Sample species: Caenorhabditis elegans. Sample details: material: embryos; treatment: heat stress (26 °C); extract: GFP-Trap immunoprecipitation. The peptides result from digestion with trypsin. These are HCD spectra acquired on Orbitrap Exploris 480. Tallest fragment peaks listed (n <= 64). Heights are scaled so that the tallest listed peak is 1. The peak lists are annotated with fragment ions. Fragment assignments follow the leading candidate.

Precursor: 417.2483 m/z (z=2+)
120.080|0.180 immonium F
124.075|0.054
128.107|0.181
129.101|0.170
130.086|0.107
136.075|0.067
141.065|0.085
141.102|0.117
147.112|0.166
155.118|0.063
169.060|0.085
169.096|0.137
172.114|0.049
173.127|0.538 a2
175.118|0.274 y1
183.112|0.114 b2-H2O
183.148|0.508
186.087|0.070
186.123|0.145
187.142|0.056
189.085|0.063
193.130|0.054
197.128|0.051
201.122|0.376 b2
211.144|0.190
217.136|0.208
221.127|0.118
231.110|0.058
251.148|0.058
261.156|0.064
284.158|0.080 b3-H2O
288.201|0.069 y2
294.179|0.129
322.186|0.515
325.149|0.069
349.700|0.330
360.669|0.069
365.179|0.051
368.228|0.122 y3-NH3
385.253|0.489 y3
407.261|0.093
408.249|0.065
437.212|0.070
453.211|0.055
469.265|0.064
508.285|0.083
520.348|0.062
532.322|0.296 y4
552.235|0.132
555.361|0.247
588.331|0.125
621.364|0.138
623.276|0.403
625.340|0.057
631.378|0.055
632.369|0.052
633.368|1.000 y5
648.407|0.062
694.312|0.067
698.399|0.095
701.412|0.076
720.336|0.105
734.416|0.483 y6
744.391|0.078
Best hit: VTTFPIR, probability 99%
Modified residues: none | Calculated mass: 832.4807 Da | Precursor error: +1.6 ppm | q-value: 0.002 | Species: Caenorhabditis elegans | Precursor neutral mass: 832.482 Da